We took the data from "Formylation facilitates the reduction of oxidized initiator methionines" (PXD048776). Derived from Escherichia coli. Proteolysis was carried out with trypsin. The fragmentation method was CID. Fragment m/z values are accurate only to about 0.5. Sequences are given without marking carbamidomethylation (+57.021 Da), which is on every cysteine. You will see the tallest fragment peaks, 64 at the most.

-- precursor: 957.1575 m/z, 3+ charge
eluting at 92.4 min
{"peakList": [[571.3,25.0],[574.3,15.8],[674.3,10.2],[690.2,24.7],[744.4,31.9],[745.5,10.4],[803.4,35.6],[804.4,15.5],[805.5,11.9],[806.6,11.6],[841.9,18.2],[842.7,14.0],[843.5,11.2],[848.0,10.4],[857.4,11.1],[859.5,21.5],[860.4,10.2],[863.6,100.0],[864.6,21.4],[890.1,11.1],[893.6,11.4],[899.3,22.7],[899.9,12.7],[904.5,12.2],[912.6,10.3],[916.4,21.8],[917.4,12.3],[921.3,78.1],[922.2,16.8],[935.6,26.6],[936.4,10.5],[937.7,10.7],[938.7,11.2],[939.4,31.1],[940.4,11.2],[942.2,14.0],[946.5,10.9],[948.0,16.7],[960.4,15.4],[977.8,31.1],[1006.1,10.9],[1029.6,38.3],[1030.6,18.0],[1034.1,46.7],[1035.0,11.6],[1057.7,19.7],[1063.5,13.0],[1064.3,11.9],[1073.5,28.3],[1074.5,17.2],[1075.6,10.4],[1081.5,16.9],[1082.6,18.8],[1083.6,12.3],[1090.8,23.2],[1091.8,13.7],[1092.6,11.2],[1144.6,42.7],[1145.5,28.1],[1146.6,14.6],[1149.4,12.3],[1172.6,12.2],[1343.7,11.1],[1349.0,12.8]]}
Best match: M(ox)KDDAIIILDPVNQDVITDGLNN(deam)GIR
Confidence: 0.80
Also possible: M(ox)KDDAIIILDPVNQDVITDGLN(deam)NGIR (prob. 0.15)
Organism: Escherichia coli
Peak assignments, taking the likeliest candidate: 574.3 -> y5; 744.4 -> y7; 859.5 -> y8; 960.4 -> y9; 1073.5 -> y10; 1172.6 -> y11; 863.6 -> y16++; 921.3 -> y17++; 977.8 -> y18++; 1034.1 -> y19++; 1090.8 -> y20++; 690.2 -> b6; 803.4 -> b7; 916.4 -> b8; 1029.6 -> b9; 1144.6 -> b10; 1006.1 -> b18++; 1063.5 -> b19++; 890.1 -> b16-H2O++; 745.5 -> y7 13C; 804.4 -> b7 13C; 860.4 -> y8 13C; 917.4 -> b8 13C; 1030.6 -> b9 13C; 1074.5 -> y10 13C; 1145.5 -> b10 13C